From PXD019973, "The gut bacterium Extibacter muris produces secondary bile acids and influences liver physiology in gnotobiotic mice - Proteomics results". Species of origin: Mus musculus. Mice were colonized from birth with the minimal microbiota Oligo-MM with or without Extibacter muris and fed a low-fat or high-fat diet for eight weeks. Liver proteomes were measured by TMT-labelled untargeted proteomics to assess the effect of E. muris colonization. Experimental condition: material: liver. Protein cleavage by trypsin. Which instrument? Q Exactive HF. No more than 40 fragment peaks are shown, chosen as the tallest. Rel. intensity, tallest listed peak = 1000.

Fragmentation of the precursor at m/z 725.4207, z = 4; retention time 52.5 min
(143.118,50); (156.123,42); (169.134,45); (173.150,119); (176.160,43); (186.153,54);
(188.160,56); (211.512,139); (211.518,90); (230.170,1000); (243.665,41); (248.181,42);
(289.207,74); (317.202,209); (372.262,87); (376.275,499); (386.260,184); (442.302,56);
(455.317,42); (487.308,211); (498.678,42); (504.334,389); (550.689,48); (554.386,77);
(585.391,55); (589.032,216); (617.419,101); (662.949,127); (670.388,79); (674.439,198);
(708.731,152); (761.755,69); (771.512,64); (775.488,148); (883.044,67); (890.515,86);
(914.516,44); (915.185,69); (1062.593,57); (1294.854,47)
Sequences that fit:
- [+229.1629]-SPK[+229.1629]PVK[+229.1629]PVEDEDDTGLQK[+229.1629] (0.99)
Modified residues: a TMT 6/10/11-plex tag on the N-terminus, a TMT 6/10/11-plex tag on K3, a TMT 6/10/11-plex tag on K6 and a TMT 6/10/11-plex tag on K18
Formula: C117[13C]16H220N26[15N]4O40
Calculated monoisotopic mass: 2897.6521 Da
Precursor error: +0.5 ppm
Share of listed intensity explained: 78%
Protein's organism: Mus musculus
Precursor neutral mass: 2897.654 Da
Order taken from the database: P2-K3, P4-K6, P7-E9, E11-D12
Assigned peaks:
y(1) 376.28
y(2) 504.33
y(3) 617.42
y(4) 674.44
y(5) 775.49
y(6) 890.52
b(1) 317.20
b(3) 771.51
b(3)++ 386.26
b(6)++ 662.95
b(6)+++ 442.30
b(9)+++ 550.69
b(10)++ 883.04
b(10)+++ 589.03
b(12)+++ 670.39
b(13)++ 1062.59
b(13)+++ 708.73
y(2)-NH3 487.31
a(1) 289.21
internal PK[+229.1629] 455.32
internal K[+229.1629]PV 554.39
cleaved tag 230.17